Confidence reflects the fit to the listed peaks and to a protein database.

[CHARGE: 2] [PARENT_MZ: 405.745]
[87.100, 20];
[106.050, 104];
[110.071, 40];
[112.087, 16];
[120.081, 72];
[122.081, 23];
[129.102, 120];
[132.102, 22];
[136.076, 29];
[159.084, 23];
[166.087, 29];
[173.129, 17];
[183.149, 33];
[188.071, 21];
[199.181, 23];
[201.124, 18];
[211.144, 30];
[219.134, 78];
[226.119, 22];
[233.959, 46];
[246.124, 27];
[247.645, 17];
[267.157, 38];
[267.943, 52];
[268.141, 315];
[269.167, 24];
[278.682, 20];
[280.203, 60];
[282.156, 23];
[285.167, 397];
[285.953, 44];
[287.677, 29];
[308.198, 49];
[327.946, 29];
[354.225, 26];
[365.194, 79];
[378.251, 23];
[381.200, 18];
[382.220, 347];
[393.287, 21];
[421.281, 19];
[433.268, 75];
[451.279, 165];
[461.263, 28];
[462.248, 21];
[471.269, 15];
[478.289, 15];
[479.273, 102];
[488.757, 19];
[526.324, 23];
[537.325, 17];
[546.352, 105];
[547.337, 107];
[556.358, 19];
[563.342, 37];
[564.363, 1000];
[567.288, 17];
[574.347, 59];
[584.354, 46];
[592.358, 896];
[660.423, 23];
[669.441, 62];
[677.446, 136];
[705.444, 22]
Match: QRPPLIS
Chance of being right: 99%
Also possible: none
Theoretical neutral mass: 809.4759 Da; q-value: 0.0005; Source protein: Putative H/ACA ribonucleoprotein complex subunit 4 (dkc-1, O17919); Position in protein: 170-176
Matched peaks: 106.050 [y1], 112.087 [imm R-NH3], 183.149 [int PL-CO], 201.124 [y2-H2O], 211.144 [int PL], 219.134 [y2], 267.157 [b2-H2O], 268.141 [b2-NH3], 285.167 [b2], 287.677 [b5-H2O 2+], 308.198 [int PPL], 354.225 [a3], 365.194 [b3-NH3], 382.220 [b3], 421.281 [int PPLI], 451.279 [a4], 461.263 [b4-H2O], 462.248 [b4-NH3], 479.273 [b4], 526.324 [y5], 564.363 [a5], 574.347 [b5-H2O], 592.358 [b5], 677.446 [a6], 705.444 [b6]

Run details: In terms of species, the sample is from Caenorhabditis elegans. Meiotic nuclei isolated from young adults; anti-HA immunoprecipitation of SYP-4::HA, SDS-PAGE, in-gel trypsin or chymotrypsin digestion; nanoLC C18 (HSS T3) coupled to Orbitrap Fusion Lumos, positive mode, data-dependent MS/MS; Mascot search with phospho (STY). Sample details: strain: syp-4::ha(ie29); gfp::cosa-1(meIs8); genotype: HA-tagged SYP-4, GFP-tagged COSA-1; material: meiotic nuclei from germline; time: young adult (48 hours after L1); medium: peptone-enriched nematode growth medium with E. coli OP50; treatment: bait: anti-HA antibody (SYP-4::HA); extract: anti-HA immunoprecipitation, in-gel digestion. The protease here was chymotrypsin.